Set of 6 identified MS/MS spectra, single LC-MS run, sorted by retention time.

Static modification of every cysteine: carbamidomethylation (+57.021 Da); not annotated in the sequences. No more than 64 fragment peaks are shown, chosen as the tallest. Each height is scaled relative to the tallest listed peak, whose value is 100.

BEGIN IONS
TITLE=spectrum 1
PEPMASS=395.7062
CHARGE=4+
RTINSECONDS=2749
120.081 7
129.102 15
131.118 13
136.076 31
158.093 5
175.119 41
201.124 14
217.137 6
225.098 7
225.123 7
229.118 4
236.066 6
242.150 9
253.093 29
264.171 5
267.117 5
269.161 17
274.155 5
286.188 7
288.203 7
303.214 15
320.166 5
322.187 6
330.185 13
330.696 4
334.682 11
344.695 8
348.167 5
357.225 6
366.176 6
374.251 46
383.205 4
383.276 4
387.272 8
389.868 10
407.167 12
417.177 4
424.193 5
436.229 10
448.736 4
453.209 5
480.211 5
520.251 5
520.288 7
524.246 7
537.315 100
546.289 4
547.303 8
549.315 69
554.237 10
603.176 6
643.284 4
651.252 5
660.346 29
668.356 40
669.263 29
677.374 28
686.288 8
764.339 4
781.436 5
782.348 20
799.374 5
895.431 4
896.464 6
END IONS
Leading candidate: (carb)-LDHKFDLMYAKR - 98%
Bond coverage: 7 of 11
Ion assignments: 175.119 [y1+], 303.214 [y2+], 374.251 [y3+], 537.315 [y4+], 269.161 [y4++], 668.356 [y5+], 334.682 [y5++], 781.436 [y6+], 896.464 [y7+], 448.736 [y7++], 799.374 [b6+], 158.093 [y1-NH3+], 286.188 [y2-NH3+], 357.225 [y3-NH3+], 520.288 [y4-NH3+], 520.251 [b4-NH3+], 782.348 [b6-NH3+], 895.431 [b7-NH3+], 129.102 [a1+], 201.124 [DL-CO internal], 225.098 [DH-CO internal], 229.118 [DL internal], 253.093 [DH internal], 120.081 [F immonium], 136.076 [Y immonium]

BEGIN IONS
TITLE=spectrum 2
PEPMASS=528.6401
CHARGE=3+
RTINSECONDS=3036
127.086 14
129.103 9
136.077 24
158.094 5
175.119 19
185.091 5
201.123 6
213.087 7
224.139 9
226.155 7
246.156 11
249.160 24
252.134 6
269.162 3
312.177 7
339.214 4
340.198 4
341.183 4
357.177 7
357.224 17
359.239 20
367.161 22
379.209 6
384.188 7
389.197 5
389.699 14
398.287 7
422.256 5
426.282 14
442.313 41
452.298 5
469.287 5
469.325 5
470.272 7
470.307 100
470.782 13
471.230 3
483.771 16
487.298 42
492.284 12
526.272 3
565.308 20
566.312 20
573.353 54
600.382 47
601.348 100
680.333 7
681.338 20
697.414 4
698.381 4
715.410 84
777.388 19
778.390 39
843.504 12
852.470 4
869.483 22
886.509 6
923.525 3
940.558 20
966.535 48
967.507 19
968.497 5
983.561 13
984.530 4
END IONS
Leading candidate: RVTIMPK(carb)DIQLAR - 99%
Bond coverage: 10 of 12
Ion assignments: 175.119 [y1+], 246.156 [y2+], 359.239 [y3+], 487.298 [y4+], 600.382 [y5+], 715.410 [y6+], 886.509 [y7+], 983.561 [y8+], 492.284 [y8++], 357.224 [b3+], 470.307 [b4+], 601.348 [b5+], 984.530 [b8+], 158.094 [y1-NH3+], 469.287 [y4-H2O+], 470.272 [y4-NH3+], 698.381 [y6-NH3+], 869.483 [y7-NH3+], 339.214 [b3-H2O+], 340.198 [b3-NH3+], 452.298 [b4-H2O+], 852.470 [b7-NH3+], 967.507 [b8-NH3+], 442.313 [a4+], 573.353 [a5+], 201.123 [VT internal], 269.162 [PK(carb) internal], 357.177 [DIQ internal], 384.188 [PK(carb)D internal]
Apparently also in the isolation window: LYPDSVFGR/2 at m/z 527.27, with 379.209 [y3+], 565.308 [y5+], 680.333 [y6+], 777.388 [y7+]

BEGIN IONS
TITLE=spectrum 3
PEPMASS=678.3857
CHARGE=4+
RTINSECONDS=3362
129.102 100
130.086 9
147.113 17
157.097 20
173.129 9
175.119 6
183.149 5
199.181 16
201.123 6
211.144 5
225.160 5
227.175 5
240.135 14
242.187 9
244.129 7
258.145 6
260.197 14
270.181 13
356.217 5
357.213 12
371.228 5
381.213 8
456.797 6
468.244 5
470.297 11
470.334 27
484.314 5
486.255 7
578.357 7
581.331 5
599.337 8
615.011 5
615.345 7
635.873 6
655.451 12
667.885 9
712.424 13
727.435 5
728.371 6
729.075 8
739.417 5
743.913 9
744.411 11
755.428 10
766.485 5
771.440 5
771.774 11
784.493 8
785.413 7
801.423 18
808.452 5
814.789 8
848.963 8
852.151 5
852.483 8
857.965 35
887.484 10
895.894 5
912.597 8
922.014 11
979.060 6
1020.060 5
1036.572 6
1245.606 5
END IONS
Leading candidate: (carb)-LIEKLDIKLDSEDKDKEGKPLLK - 99%
Bond coverage: 16 of 22
Protein's organism: Homo sapiens
Ion assignments: 147.113 [y1+], 260.197 [y2+], 470.334 [y4+], 655.451 [y6+], 784.493 [y7+], 456.797 [y8++], 578.357 [y10++], 635.873 [y11++], 743.913 [y13++], 801.423 [y14++], 857.965 [y15++], 922.014 [y16++], 615.011 [y16+++], 771.440 [y20+++], 852.151 [y22+++], 157.097 [b1+], 270.181 [b2+], 755.428 [b6+], 130.086 [y1-NH3+], 766.485 [y7-H2O+], 848.963 [y15-H2O++], 381.213 [b3-H2O+], 129.102 [a1+], 242.187 [a2+], 371.228 [a3+], 727.435 [a6+], 183.149 [PL-CO internal], 199.181 [LL-CO internal], 211.144 [PL internal], 227.175 [LL internal], 240.135 [EK-H2O internal], 244.129 [DK internal], 258.145 [EK internal], 357.213 [KLD internal], 470.297 [KLDI internal], 484.314 [IEKL internal], 486.255 [EKLD internal], 615.345 [y16+++ 13C], 744.411 [y13++ 13C], 771.774 [y20+++ 13C], 852.483 [y22+++ 13C]

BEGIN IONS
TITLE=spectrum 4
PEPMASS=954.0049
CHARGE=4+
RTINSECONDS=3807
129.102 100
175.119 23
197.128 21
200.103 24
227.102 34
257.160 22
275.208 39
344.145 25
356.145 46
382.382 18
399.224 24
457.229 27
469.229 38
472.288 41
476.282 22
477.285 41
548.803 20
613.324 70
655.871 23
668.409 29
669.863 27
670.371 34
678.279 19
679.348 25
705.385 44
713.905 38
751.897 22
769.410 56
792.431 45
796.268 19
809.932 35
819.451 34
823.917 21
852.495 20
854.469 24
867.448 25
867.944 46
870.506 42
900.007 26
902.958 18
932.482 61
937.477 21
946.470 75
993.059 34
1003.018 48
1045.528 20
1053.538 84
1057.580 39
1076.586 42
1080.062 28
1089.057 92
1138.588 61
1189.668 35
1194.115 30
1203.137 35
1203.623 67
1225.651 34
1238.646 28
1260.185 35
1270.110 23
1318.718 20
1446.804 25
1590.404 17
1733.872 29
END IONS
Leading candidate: KQSKPVTTPEEIAQVATISAN(deam)GDKEIGNIISDAMKK - 99%
Bond coverage: 24 of 35
Protein's organism: Homo sapiens
Ion assignments: 275.208 [y2+], 477.285 [y4+], 679.348 [y6+], 792.431 [y7+], 1076.586 [y10+], 1189.668 [y11+], 1318.718 [y12+], 1446.804 [y13+], 809.932 [y15++], 1733.872 [y16+], 867.448 [y16++], 902.958 [y17++], 946.470 [y18++], 1003.018 [y19++], 1053.538 [y20++], 1089.057 [y21++], 1138.588 [y22++], 257.160 [b2+], 472.288 [b4+], 668.409 [b6+], 870.506 [b8+], 548.803 [b10++], 1225.651 [b11+], 613.324 [b11++], 669.863 [b12++], 705.385 [b13++], 769.410 [b14++], 854.469 [b16++], 670.371 [b19+++], 129.102 [y1-H2O+], 937.477 [y18-H2O++], 1080.062 [y21-H2O++], 1194.115 [y23-NH3++], 852.495 [b8-H2O+], 197.128 [PV internal], 200.103 [AQ internal], 227.102 [PE internal], 356.145 [PEE internal], 399.224 [PVTT internal], 469.229 [PEEI internal], 867.944 [y16++ 13C]

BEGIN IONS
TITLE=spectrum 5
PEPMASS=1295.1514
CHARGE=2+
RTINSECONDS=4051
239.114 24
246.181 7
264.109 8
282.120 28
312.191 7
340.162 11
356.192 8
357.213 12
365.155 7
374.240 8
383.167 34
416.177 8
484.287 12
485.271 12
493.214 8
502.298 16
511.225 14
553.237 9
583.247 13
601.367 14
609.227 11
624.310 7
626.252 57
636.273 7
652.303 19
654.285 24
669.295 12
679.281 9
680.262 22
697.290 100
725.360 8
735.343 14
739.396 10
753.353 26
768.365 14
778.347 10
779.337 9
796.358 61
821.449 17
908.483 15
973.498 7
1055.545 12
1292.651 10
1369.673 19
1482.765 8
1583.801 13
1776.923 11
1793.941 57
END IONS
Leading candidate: (carb)-THTQDAVPLTLGQEFSGYVQQVK - 99%
Bond coverage: 16 of 22
Protein's organism: Homo sapiens
Ion assignments: 246.181 [y2+], 374.240 [y3+], 502.298 [y4+], 601.367 [y5+], 821.449 [y7+], 908.483 [y8+], 1055.545 [y9+], 1369.673 [y12+], 1482.765 [y13+], 1583.801 [y14+], 1793.941 [y16+], 282.120 [b2+], 383.167 [b3+], 511.225 [b4+], 626.252 [b5+], 697.290 [b6+], 796.358 [b7+], 357.213 [y3-NH3+], 484.287 [y4-H2O+], 485.271 [y4-NH3+], 1776.923 [y16-NH3+], 264.109 [b2-H2O+], 365.155 [b3-H2O+], 493.214 [b4-H2O+], 609.227 [b5-NH3+], 679.281 [b6-H2O+], 680.262 [b6-NH3+], 778.347 [b7-H2O+], 779.337 [b7-NH3+], 669.295 [a6+], 768.365 [a7+], 239.114 [HT internal], 312.191 [PLT internal], 356.192 [VQQ internal], 416.177 [TQDA internal]

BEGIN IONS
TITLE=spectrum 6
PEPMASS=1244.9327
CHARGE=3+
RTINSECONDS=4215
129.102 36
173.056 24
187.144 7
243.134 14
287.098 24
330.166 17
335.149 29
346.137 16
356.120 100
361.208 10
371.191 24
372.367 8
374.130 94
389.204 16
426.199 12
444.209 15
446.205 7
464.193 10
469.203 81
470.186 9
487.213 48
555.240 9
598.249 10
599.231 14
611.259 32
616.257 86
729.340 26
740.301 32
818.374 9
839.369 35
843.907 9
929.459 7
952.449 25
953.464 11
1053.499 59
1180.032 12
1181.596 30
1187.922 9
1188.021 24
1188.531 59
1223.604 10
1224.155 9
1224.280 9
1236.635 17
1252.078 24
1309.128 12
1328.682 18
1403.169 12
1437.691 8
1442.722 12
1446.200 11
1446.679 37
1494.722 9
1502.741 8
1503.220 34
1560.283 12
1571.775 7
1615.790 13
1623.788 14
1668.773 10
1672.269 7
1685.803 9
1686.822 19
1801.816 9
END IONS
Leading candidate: (carb)-ENSIEILSSTIKPYNAEDNENFKTIVEFECR - 99%
Bond coverage: 20 of 30
Protein's organism: Homo sapiens
Ion assignments: 335.149 [y2+], 464.193 [y3+], 611.259 [y4+], 740.301 [y5+], 839.369 [y6+], 952.449 [y7+], 1053.499 [y8+], 1181.596 [y9+], 1328.682 [y10+], 1442.722 [y11+], 1685.803 [y13+], 1188.021 [y19++], 1252.078 [y20++], 1502.741 [y25++], 1623.788 [y27++], 173.056 [b1+], 287.098 [b2+], 374.130 [b3+], 487.213 [b4+], 616.257 [b5+], 729.340 [b6+], 929.459 [b8+], 1668.773 [y13-NH3+], 356.120 [b3-H2O+], 469.203 [b4-H2O+], 470.186 [b4-NH3+], 598.249 [b5-H2O+], 599.231 [b5-NH3+], 346.137 [a3+], 243.134 [IE internal], 330.166 [SIE internal], 389.204 [LSST internal], 444.209 [NSIE internal], 446.205 [PYNA internal], 1188.531 [y19++ 13C]

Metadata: In terms of species, the sample is from Homo sapiens. Conditions of this sample: clinical group: histologically normal; time: fetal; material: ovary; extract: basic reversed-phase peptide fractionation; method: basic reversed-phase fractionation, LTQ Orbitrap Elite; fraction: 19. The enzyme used for digestion was trypsin. Ion dissociation was performed by HCD.